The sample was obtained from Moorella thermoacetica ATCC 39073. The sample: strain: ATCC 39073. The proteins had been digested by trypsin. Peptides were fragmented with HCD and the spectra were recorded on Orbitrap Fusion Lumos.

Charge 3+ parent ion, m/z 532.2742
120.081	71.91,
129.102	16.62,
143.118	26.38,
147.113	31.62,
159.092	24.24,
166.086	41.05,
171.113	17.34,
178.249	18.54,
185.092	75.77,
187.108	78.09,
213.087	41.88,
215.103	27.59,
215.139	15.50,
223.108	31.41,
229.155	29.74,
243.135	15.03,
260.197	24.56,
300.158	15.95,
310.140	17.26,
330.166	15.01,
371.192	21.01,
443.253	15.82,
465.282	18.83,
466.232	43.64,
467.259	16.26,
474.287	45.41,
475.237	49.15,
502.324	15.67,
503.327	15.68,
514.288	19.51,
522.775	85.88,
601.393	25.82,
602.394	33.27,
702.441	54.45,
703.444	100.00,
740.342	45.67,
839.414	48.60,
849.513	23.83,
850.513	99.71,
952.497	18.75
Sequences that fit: {"DVLEWLVANNHER": 0.90}
PTMs: none
Theoretical neutral mass: 1593.7900 Da
Cleavages seen: 4 of 12
Source protein: DUF4020 domain-containing protein (Moth_0643, Q2RKR8)
Position in protein: 554-566
Taxon: Moorella thermoacetica
Measured neutral mass: 1593.801 Da
Fragment matches: y(6) 740.342 | y(7) +V 839.414 | y(8) +L 952.497 | b(2) +DV 215.103 | a(2) 187.108 | imm W 159.092